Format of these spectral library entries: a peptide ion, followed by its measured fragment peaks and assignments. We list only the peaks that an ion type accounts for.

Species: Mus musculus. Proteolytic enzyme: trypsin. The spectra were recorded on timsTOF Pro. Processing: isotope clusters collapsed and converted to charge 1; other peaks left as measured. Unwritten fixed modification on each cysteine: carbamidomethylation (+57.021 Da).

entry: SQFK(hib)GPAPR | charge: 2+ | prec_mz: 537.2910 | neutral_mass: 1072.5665
1073.578: 100 = parent; 986.543: 3 = y8; 858.484: 52 = y7; 802.409: 6 = b7; 711.412: 27 = y6;
634.320: 4 = b5; 617.292: 1 = b5-NH3; 577.297: 13 = b4; 549.301: 3 = a4; 497.284: 30 = y5;
440.264: 7 = y4; 429.741: 5 = y7++; 363.164: 2 = b3; 362.209: 2 = int. FK(hib); 343.211: 2 = y3;
216.096: 2 = b2
Match confidence: 90%

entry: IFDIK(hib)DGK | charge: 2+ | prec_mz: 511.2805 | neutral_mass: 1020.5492
1021.550: 68 = parent; 908.470: 59 = y7; 761.401: 100 = y6; 646.373: 10 = y5; 533.291: 13 = y4;
502.765: 4 = parent-NH3++; 319.157: 7 = y3; 261.158: 1 = b2; 233.163: 2 = a2
Match confidence: 90%